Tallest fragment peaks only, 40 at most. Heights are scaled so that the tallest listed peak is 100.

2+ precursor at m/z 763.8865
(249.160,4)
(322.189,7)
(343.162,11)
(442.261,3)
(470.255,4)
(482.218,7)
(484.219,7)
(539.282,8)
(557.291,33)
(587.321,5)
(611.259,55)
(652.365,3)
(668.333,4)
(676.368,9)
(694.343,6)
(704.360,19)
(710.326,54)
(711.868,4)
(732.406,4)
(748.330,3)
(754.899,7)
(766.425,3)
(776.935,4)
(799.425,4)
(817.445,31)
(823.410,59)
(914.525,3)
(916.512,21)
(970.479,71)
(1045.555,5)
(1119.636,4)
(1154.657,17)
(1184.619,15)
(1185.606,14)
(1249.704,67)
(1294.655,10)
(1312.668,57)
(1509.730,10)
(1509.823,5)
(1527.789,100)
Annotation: 322.19 (y2); 343.16 (b3); 482.22 (y3); 539.28 (b4-H2O); 557.29 (b4); 611.26 (y4); 676.37 (a5); 704.36 (b5); 710.33 (y5); 799.43 (b6-H2O); 817.45 (b6); 823.41 (y6); 916.51 (b7); 970.48 (y7); 1045.56 (b8); 1184.62 (y8); 1294.66 (y9-H2O); 1312.67 (y9)
Peptide: DVQK[hydroxyisobutyryl]FLVEC[Carbamidomethyl]FR (prob. 0.90)
Modifications: hydroxyisobutyrylation on K4 and carbamidomethylation on C9
Error: -1.0 ppm
Share of listed intensity explained: 63%
From protein: Guanine nucleotide-binding protein subunit alpha-13 (Gna13, P27601)
Organism: Mus musculus
Residues the ladder does not order: D1-V2, F10-R11

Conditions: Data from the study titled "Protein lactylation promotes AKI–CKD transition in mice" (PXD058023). Sample species: Mus musculus. Sample details: material: kidney. Proteolytic enzyme: trypsin. The spectra were recorded on timsTOF Pro. Peaks come from MaxQuant's processed lists, in which most multiply charged fragments are given as 1+.